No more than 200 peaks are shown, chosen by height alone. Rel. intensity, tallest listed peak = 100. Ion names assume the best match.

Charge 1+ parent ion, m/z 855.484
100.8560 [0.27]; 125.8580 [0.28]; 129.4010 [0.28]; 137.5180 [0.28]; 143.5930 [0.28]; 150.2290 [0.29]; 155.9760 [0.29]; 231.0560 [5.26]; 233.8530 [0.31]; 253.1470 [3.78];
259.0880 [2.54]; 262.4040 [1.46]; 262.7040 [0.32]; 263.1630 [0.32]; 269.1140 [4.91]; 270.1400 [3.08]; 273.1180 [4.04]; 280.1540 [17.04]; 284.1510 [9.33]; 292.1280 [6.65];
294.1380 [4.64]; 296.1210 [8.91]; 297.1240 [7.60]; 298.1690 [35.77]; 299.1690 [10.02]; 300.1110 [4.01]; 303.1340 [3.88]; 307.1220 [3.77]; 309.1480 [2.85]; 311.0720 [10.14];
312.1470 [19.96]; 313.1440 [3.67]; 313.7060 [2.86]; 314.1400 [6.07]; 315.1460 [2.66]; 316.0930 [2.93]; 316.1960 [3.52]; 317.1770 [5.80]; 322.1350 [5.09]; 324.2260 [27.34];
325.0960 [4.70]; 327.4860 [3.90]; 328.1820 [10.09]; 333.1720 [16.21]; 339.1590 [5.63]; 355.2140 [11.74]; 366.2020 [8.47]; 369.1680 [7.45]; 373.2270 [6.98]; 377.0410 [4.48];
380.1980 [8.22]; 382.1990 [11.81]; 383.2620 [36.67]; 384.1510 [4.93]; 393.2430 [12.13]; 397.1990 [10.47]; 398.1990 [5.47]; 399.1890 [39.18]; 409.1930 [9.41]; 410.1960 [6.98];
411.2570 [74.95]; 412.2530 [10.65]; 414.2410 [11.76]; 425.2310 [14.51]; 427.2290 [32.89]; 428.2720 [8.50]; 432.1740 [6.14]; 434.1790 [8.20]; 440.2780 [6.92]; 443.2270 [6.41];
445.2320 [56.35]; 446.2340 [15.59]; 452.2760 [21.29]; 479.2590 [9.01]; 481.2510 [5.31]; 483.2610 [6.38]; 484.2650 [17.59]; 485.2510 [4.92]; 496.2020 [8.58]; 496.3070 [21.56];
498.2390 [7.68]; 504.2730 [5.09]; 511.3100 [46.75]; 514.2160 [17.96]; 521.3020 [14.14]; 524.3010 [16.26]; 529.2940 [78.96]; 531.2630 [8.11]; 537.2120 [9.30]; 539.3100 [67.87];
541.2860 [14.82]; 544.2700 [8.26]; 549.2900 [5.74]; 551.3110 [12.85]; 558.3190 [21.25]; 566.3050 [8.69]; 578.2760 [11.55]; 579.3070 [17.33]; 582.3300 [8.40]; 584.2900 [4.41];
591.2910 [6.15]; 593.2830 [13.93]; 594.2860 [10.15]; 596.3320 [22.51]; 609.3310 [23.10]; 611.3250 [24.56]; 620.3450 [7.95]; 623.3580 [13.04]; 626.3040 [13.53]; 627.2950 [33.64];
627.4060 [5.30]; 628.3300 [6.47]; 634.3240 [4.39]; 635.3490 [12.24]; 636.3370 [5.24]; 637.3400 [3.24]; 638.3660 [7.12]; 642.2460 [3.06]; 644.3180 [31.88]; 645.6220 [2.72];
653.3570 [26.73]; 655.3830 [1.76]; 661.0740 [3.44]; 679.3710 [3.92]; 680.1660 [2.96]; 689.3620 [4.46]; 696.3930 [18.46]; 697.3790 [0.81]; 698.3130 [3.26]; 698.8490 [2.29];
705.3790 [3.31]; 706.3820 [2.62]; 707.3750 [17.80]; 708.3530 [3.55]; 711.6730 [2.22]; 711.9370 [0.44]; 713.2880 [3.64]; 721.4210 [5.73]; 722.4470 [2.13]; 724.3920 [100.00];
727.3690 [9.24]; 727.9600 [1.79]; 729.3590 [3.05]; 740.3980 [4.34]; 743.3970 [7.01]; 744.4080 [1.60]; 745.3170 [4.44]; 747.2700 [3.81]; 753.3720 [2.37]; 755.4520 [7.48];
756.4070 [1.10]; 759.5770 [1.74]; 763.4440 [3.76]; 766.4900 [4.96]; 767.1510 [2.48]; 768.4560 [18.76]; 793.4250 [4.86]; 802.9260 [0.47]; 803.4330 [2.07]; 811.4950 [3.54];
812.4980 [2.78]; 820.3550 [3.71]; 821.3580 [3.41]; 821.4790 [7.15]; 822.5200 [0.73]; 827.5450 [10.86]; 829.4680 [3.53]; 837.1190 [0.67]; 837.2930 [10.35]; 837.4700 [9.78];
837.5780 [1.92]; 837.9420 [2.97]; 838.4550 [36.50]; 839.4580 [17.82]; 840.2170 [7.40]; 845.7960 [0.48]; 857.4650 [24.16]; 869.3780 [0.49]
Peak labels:
| m/z | ion |
|---|---|
| 317.1770 | y4 |
| 445.2320 | y5 +Q |
| 558.3190 | y6 +L |
| 768.4560 | y8 +PL |
| 298.1690 | b3 +SPL |
| 411.2570 | b4 +L |
| 539.3100 | b5 +Q |
| 596.3320 | b6 +G |
| 653.3570 | b7 +G |
| 724.3920 | b8 +A |
| 299.1690 | y4-H2O |
| 541.2860 | y6-NH3 |
| 393.2430 | b4-H2O |
| 521.3020 | b5-H2O |
| 579.3070 | b6-NH3 |
| 635.3490 | b7-H2O |
| 636.3370 | b7-NH3 |
| 707.3750 | b8-NH3 |
| 383.2620 | a4 |
| 511.3100 | a5 |
| 696.3930 | a8 |
| 837.4700 | parent-H2O |
| 838.4550 | parent-NH3 |
| 314.1400 | QGGA internal |
| 324.2260 | PLL internal |
| 412.2530 | LLQG internal |
| 452.2760 | PLLQ internal |
| 315.1460 | QGGA internal M+1 |
| 446.2340 | y5 M+1 |
| 637.3400 | b7-NH3 M+1 |
| 839.4580 | parent-NH3 M+1 |
Sequences that fit:
- SPLLQGGAL (99%)
Modifications: none
Molecular formula: C38H66N10O12
Explained intensity: 42%
Bond coverage: 7 of 8
From protein: Cullin-associated NEDD8-dissociated protein 1 (CAND1, Q86VP6)
Protein positions: 744-752
Order taken from the database: P2-L3

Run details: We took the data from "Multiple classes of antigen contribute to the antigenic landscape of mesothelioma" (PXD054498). Organism(s): Homo sapiens. Recorded for this sample: material: pleural effusion cells; clinical group: epithelioid malignant pleural mesothelioma; extract: HLA class I peptides (W6/32 immunoprecipitation). The experiment did not involve protease digestion of the sample. Instrument for these spectra: Bruker Daltonics timsTOF series.